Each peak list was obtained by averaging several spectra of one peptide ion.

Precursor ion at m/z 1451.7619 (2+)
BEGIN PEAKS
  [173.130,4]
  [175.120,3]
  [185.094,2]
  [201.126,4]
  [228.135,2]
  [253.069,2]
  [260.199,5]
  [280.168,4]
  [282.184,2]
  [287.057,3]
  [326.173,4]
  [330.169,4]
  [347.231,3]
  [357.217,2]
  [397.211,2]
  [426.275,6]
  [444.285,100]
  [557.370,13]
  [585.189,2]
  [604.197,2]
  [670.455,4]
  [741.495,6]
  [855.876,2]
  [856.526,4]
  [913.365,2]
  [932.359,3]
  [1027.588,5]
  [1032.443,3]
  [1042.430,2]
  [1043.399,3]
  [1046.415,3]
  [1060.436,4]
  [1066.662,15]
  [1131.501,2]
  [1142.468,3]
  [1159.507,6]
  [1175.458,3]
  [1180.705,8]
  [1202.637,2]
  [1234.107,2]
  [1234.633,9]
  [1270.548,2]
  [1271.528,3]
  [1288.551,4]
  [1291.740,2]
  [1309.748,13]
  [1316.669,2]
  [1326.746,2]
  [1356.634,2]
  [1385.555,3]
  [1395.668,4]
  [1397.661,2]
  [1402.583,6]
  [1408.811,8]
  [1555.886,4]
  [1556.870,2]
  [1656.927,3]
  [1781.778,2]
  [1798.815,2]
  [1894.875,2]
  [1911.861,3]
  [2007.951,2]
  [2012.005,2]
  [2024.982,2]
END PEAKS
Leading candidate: ELC[Carbamidomethyl]KRINTQCTFVENPLDALIPSLK
Posterior probability: 99%
Next best: nothing close
Modifications: carbamidomethylation on C3 | Formula: C127H212N34O39S2 | Calculated mass: 2901.5092 Da | Matched intensity: 63% | From protein: Histidine-binding periplasmic protein (hisJ, P0AEU0) | Organism: Escherichia coli
Labelled peaks: internal-SL-CO at 173.130; internal-PS at 185.094; internal-SL at 201.126; internal-IN at 228.135; y2 at 260.199; internal-PLD at 326.173; y3 at 347.231; internal-PLDA at 397.211; y4-H2O at 426.275; y4 at 444.285; y5 at 557.370; y6 at 670.455; y7 at 741.495; y8 at 856.526; y10 at 1066.662; y11 at 1180.705; y12-H2O at 1291.740; y12 at 1309.748; y13 at 1408.811; y14 at 1555.886; y14 M+1 at 1556.870; y15 at 1656.927

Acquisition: The biological source of the sample is Escherichia coli. Dissociation method: HCD.